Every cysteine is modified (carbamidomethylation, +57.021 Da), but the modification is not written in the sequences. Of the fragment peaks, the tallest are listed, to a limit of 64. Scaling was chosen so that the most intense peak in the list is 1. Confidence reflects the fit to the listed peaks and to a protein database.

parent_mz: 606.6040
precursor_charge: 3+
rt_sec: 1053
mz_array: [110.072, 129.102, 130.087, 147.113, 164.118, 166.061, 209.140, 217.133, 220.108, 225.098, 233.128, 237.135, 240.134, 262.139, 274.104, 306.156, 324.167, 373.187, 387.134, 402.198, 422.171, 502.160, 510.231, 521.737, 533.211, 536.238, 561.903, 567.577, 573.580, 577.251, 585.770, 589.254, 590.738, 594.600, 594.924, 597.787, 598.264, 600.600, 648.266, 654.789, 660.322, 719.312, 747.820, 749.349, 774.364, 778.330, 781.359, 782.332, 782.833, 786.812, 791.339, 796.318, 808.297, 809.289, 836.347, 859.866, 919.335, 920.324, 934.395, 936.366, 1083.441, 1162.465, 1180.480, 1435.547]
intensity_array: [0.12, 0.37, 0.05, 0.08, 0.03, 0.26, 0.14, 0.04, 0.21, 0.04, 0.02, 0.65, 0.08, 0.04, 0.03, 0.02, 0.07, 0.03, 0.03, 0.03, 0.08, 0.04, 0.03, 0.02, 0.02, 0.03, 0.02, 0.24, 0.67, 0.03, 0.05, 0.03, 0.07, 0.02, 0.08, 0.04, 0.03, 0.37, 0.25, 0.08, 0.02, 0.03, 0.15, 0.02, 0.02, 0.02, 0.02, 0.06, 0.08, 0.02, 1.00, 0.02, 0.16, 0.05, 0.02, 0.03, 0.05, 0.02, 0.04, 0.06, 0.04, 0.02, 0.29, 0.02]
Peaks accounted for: y1 +K (147.113), y2 +D (262.139), y3 +C (422.171), y5 +PE (648.266), y6 +C (808.297), y9 +PFQ (1180.480), y9^2 (590.738), y10^2 +K (654.789), y11^2 +E (719.312), y12^2 +G (747.820), y13^2 +S (791.339), y14^2 +H (859.866), y14^3 (573.580), b2 +VH (237.135), b3 +S (324.167), b5 +GE (510.231), b10^2 (585.770), b14^2 (836.347), y1-H2O (129.102), y1-NH3 (130.087), y7-NH3 (919.335), y9-H2O (1162.465), y13-H2O^2 (782.332), b3-H2O (306.156), a2 (209.140), precursor-H2O^3 (600.600), int. HS (225.098), int. SGE (274.104), int. PFQ (373.187), int. CPE (387.134), int. SGEK (402.198), int. PECD (502.160), H immonium (110.072), y13-H2O^2+i (782.833)
Candidate peptides: {"VHSGEKPFQCPECDK": "near certain, 99%"}
Modified residues: only the fixed ones | Chemical formula: C76H116N22O26S2 | Theoretical neutral mass: 1816.7873 Da | Mass error: +1.6 ppm | Bond coverage: 11 of 14 | Measured neutral mass: 1816.790 Da

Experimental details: Recorded for this sample: run type: standard. Ion dissociation was performed by HCD. Material: synthetic peptides.